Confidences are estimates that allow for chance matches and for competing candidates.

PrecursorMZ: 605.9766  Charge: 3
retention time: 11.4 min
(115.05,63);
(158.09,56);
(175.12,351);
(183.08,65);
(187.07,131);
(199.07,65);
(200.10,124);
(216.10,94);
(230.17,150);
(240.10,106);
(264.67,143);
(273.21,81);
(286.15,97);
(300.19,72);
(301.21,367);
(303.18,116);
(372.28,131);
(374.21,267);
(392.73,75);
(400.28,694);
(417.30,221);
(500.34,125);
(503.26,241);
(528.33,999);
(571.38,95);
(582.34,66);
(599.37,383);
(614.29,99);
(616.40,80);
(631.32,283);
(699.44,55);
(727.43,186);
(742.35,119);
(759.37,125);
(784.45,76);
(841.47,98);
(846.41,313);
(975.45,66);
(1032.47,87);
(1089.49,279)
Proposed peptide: (tmt)-AVQAQGGESQQEAQR (firm, 99%)
Formula: C70[13C]4H123N24[15N]O28 | Calculated mass: 1814.9074 Da | Error: +0.3 ppm | Explained intensity: 89% | Protein match: Nuclear mitotic apparatus protein 1 (NUMA1, Q14980) | Position in protein: 1574-1588 | Observed mass: 1814.908 Da | Stretches of unproven order: none
Marked peaks: {"y(1)": 175.12, "y(2)": 303.18, "y(3)": 374.21, "y(4)": 503.26, "y(5)": 631.32, "y(6)": 759.37, "y(7)": 846.41, "y(8)": 975.45, "y(9)": 1032.47, "y(10)": 1089.49, "b(1)": 301.21, "b(2)": 400.28, "b(3)": 528.33, "b(4)": 599.37, "b(5)": 727.43, "b(6)": 784.45, "b(7)": 841.47, "y(1)-17": 158.09, "y(2)-17": 286.15, "y(5)-17": 614.29, "y(6)-17": 742.35, "b(4)-17": 582.34, "a(1)": 273.21, "a(2)": 372.28, "a(3)": 500.34, "a(4)": 571.38, "a(5)": 699.44, "internal-GG": 115.05, "internal-GE": 187.07, "internal-QA": 200.10, "internal-SQ": 216.10, "whole tag": 230.17}

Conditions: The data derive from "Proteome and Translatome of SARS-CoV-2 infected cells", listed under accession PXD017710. Source species: Homo sapiens. Sample details: run type: fraction series; material: cells; fraction: 1. The digesting enzyme was trypsin. The fragmentation method was HCD, and the measurements were made on Q Exactive HF.